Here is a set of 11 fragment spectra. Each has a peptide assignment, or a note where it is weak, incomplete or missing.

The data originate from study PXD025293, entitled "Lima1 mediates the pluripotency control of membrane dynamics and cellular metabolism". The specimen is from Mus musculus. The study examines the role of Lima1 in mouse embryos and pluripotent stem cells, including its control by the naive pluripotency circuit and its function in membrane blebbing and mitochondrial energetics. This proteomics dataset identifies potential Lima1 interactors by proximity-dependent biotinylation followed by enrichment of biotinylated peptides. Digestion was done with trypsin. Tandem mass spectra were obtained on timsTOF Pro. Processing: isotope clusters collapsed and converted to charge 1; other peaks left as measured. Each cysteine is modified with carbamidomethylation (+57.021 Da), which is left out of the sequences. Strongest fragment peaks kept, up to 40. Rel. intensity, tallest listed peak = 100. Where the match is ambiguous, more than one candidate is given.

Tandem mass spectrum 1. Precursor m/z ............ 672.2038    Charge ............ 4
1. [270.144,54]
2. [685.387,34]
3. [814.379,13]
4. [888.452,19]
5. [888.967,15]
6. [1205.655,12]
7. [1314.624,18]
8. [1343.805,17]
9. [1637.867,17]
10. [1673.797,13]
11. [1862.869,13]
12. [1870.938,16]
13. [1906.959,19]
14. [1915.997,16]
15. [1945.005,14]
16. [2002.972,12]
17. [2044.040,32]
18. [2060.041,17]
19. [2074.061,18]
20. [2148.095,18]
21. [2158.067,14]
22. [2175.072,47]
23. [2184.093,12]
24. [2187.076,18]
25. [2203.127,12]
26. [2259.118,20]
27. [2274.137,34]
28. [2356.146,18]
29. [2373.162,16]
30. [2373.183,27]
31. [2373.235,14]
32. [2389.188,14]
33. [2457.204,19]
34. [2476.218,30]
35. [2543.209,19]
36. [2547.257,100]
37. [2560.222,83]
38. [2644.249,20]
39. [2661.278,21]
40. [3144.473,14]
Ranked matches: no confident match

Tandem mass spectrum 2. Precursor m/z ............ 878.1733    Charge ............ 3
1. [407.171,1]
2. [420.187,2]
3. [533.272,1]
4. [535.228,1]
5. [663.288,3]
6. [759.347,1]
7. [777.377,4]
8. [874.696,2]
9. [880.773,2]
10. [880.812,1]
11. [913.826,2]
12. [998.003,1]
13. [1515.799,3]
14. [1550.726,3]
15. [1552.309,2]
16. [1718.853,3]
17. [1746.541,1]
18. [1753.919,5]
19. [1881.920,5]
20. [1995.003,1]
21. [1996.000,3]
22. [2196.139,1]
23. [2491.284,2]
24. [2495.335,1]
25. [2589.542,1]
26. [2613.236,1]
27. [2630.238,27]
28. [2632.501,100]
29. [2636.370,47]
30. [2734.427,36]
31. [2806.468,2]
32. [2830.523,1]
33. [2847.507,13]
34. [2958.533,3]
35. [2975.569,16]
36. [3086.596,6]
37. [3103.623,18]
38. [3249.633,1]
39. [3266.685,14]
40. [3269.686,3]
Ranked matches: unassigned

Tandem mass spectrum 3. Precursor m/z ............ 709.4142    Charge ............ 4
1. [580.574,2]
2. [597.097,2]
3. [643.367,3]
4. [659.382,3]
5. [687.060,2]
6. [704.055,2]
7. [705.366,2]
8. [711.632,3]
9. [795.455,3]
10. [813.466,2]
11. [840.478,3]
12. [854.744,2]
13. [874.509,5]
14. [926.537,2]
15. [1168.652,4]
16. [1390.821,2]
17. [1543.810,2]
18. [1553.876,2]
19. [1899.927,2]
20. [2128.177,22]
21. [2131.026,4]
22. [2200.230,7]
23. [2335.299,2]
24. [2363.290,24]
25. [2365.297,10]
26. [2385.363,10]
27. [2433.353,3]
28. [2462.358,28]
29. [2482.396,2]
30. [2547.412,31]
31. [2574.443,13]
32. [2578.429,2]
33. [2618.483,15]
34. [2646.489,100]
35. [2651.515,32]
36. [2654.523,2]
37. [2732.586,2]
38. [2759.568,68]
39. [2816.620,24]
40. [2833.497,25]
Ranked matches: no confident match

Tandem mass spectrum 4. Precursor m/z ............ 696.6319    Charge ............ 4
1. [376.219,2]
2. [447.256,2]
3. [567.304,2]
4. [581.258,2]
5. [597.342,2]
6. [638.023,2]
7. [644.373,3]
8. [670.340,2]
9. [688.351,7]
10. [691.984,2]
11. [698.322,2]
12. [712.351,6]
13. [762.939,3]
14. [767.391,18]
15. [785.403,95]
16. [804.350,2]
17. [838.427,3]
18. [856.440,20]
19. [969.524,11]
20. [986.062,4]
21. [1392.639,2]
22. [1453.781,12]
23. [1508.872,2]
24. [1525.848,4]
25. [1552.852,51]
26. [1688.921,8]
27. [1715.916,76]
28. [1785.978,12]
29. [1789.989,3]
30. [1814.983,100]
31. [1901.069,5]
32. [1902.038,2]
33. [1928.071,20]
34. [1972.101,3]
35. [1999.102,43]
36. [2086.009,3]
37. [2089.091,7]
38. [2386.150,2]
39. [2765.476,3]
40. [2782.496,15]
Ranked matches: no peptide assigned

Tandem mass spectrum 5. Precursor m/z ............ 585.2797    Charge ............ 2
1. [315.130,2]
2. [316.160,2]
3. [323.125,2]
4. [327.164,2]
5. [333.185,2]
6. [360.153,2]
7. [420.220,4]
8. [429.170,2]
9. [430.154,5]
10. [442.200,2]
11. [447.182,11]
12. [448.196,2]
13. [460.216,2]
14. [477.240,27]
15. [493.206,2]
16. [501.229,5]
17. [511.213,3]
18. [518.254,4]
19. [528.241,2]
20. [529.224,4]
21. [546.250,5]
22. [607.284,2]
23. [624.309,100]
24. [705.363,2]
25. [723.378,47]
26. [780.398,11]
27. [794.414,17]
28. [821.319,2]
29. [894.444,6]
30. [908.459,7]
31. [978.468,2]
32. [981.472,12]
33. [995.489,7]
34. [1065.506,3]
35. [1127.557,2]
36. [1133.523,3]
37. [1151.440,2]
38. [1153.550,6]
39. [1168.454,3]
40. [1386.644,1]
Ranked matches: no reliable match

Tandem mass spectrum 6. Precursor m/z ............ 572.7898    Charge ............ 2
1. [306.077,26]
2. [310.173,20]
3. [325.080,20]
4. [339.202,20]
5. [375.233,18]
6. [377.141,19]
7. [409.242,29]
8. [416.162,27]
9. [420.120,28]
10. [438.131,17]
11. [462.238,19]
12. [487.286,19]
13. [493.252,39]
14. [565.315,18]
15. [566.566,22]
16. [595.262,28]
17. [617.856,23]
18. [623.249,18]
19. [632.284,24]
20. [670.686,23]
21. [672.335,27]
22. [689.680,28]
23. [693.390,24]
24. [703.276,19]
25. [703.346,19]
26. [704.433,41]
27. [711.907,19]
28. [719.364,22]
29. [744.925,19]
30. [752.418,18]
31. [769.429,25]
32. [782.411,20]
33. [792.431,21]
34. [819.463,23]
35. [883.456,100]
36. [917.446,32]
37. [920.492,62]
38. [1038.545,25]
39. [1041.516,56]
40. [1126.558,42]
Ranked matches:
  NFDM[Oxidation]VIVYK, 70%
  anything else, 30%
Interpreted peaks: [(310.173, "y2"), (377.141, "b3"), (409.242, "y3"), (623.249, "b5"), (672.335, "b6-CH4SO"), (704.433, "y6-CH4SO"), (883.456, "y7")]

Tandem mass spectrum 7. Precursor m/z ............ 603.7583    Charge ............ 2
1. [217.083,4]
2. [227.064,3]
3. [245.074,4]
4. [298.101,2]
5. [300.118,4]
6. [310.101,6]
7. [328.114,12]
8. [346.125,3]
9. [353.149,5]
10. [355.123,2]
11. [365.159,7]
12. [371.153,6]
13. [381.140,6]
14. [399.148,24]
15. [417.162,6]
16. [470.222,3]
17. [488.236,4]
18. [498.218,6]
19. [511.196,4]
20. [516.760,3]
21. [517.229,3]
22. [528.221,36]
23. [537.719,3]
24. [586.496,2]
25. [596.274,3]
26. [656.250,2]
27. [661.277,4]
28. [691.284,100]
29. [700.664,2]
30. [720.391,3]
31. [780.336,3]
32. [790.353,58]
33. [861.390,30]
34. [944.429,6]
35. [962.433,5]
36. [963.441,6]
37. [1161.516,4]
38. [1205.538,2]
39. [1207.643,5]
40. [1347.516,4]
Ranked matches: no confident match

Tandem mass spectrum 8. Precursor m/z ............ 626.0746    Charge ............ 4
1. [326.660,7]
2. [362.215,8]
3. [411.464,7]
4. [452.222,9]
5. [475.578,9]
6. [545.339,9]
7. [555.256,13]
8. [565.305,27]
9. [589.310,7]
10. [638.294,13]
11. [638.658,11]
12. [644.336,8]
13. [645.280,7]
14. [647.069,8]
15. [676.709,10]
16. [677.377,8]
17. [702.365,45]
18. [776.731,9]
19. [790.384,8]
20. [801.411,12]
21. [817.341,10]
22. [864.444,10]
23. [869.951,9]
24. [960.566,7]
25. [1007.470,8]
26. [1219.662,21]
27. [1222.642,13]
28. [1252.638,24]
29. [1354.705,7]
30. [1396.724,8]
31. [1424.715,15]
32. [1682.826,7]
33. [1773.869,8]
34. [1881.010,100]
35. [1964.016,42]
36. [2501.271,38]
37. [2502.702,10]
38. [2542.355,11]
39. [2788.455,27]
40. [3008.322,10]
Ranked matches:
  FDFKPQKWYM[Oxidation]VTIVHIYNR, 90%
Modified residues: oxidation on M10; Explained intensity: 33%
Interpreted peaks: [(452.222, "y3"), (475.578, "y11³⁺"), (565.305, "y4"), (702.365, "y5"), (869.951, "y13²⁺"), (1424.715, "y11"), (1682.826, "b13-H2O"), (1964.016, "y15"), (2501.271, "p")]

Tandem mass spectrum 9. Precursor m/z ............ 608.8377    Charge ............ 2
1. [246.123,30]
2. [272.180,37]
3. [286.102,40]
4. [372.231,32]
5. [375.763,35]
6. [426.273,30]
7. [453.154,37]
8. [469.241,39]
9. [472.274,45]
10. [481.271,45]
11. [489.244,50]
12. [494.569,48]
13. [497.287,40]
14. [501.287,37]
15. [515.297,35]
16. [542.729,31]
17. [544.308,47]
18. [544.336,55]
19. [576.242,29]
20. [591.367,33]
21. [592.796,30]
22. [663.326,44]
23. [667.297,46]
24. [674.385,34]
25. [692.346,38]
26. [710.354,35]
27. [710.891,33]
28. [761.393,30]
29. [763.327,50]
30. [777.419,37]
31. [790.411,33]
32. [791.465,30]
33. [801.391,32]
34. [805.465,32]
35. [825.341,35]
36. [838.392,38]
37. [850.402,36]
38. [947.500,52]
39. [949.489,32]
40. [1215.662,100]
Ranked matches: unknown

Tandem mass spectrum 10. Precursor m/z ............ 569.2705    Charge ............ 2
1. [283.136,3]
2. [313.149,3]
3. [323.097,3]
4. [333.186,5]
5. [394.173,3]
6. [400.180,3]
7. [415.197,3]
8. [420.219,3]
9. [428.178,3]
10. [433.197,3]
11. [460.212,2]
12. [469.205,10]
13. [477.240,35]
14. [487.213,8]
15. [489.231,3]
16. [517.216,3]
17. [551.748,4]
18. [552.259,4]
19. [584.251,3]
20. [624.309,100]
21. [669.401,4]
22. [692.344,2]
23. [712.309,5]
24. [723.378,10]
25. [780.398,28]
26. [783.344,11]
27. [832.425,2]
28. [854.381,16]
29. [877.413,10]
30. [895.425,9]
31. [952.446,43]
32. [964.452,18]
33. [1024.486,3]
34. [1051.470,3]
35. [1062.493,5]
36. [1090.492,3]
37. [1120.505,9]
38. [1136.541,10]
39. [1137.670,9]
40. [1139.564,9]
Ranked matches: no confident match

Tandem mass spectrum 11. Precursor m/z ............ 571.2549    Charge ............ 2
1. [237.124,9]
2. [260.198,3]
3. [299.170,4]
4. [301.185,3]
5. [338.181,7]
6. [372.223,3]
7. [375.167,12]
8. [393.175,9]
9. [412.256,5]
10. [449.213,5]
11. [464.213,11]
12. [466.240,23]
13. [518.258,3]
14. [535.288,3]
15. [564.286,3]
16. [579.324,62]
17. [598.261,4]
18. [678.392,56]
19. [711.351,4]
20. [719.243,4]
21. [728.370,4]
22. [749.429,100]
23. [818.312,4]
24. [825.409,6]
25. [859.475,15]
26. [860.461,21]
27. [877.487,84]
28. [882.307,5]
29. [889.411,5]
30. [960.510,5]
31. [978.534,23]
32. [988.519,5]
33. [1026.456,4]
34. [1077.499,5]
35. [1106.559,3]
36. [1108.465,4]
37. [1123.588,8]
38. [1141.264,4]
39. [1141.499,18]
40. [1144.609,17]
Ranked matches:
  DHDM[Oxidation]FGYIK, 60%
  anything else, 40%
Interpreted peaks: [(260.198, "y2"), (719.243, "b6"), (818.312, "b7-CH4SO"), (825.409, "y7-CH4SO"), (882.307, "b7"), (889.411, "y7"), (1141.499, "p")]